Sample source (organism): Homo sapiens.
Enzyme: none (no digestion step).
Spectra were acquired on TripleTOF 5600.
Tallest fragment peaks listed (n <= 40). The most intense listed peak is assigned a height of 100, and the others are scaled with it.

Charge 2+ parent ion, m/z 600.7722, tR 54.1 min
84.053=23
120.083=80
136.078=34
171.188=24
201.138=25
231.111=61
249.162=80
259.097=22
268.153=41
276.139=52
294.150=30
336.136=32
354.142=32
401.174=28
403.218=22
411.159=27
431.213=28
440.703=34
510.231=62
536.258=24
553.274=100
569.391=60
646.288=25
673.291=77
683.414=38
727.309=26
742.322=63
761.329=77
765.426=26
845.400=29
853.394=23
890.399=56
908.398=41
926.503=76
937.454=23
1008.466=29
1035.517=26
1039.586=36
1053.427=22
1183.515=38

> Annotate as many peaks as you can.
294.150 -> y2 +QF | 354.142 -> b3 +SEH | 411.159 -> b4 +G | 510.231 -> b5 +V | 673.291 -> b6 +Y | 276.139 -> y2-18 | 336.136 -> b3-18 | 742.322 -> b7-18 | 120.083 -> immonium F | 136.078 -> immonium Y

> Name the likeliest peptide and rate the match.
- SEHGVYSFQF: high, 99%

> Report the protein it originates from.
RNA-binding motif, single-stranded-interacting protein 2 (RBMS2, Q15434), residues 396 to 405.

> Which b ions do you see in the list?
b3, b4, b5 and b6.

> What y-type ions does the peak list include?
y2.

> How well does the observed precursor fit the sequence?
Using the theoretical m/z of 600.7696, one obtains an error of +4.3 ppm.